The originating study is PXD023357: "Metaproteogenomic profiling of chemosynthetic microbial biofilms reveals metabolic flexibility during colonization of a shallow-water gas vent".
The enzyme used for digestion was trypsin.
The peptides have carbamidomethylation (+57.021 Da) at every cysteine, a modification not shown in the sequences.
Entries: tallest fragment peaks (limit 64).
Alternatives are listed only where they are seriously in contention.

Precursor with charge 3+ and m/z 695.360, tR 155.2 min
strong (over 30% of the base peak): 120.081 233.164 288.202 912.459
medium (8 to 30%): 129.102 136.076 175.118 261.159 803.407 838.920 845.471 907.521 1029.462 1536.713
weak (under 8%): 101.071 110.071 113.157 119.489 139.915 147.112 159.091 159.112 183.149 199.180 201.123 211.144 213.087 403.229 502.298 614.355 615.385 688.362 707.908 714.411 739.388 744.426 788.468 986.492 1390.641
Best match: LFFAETPSNPLTELVDIR, carrying a sodium ion in place of a proton (+21.982 Da) at an undetermined site
Match probability: 0.90
Runners-up: none in contention
Peaks accounted for: 175.12 [y1] | 288.20 [y2] | 403.23 [y3] | 502.30 [y4] | 615.39 [y5] | 744.43 [y6] | 845.47 [y7] | 803.41 [y14^2+] | 838.92 [y15^2+] | 912.46 [y16^2+] | 261.16 [b2] | 1029.46 [b9] | 233.16 [a2] | 183.15 [PL-CO internal] | 211.14 [PL internal] | 120.08 [immonium F]